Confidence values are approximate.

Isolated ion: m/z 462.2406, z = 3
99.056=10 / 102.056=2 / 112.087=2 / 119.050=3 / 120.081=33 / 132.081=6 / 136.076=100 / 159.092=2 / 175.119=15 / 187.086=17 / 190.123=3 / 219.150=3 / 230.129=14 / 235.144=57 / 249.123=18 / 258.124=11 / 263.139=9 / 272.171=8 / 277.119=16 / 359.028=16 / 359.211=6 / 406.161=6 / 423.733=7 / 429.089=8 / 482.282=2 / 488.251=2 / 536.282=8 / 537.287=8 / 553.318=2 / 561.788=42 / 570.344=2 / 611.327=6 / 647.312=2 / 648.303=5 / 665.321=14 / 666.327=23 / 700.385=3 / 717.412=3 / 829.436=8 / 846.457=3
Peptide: YVFEEFAARPR (prob. 99%)
Molecular formula: C65H93N17O17
Calculated monoisotopic mass: 1383.6935 Da
Matched intensity: 70%
Bond coverage: 8 of 10
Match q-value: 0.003
Peaks accounted for:
| m/z | ion |
|---|---|
| 102.056 | immonium E |
| 112.087 | immonium R-NH3 |
| 120.081 | immonium F |
| 136.076 | immonium Y |
| 175.119 | y1 |
| 235.144 | a2 |
| 249.123 | int(FE-CO) |
| 263.139 | b2 |
| 272.171 | y2 |
| 277.119 | int(FE) |
| 359.211 | y6++ |
| 406.161 | int(FEE) |
| 423.733 | y7++ |
| 482.282 | y4-NH3 |
| 488.251 | y8++ |
| 553.318 | y5-NH3 |
| 561.788 | y9++ |
| 570.344 | y5 |
| 611.327 | y10++ |
| 700.385 | y6-NH3 |
| 717.412 | y6 |
| 829.436 | y7-NH3 |
| 846.457 | y7 |

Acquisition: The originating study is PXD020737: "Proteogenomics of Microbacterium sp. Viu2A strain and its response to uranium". The specimen is from Microbacterium sp. The sample: strain: Viu2A. The digesting enzyme was trypsin. Note that the instrument was Q Exactive HF.